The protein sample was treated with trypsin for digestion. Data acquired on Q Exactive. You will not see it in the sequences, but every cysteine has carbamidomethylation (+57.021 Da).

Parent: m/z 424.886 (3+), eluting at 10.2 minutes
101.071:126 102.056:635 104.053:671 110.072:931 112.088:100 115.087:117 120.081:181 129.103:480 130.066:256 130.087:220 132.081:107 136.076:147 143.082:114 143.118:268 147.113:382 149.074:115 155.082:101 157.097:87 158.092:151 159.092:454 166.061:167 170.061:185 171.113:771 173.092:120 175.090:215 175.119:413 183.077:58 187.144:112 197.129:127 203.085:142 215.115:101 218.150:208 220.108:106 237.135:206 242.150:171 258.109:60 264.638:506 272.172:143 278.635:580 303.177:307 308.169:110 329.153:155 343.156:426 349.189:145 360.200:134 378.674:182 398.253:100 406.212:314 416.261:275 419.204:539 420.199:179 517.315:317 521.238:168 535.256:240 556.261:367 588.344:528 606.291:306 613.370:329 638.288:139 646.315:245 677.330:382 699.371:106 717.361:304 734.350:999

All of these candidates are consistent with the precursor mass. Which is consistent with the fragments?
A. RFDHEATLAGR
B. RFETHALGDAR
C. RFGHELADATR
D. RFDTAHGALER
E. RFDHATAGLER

Selected: A, RFDHEATLAGR. Counting the matched b and y ions gives 10 for A, 1 for B, 2 for C, 2 for D and 4 for E.

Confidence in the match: very high
Fragment matches: 110.072 immonium H; 102.056 immonium E; 278.635 b4++; 419.204 b3; 588.344 y6; 343.156 b5++; 175.119 y1; 556.261 b4; 517.315 y5; 303.177 y3; 416.261 y4; 378.674 b6++; 120.081 immonium F; 420.199 b7-H2O++; 242.150 LAG internal; 158.092 y1-NH3; 699.371 y7-H2O; 215.115 y2-NH3; 398.253 y4-H2O; 112.088 immonium R-NH3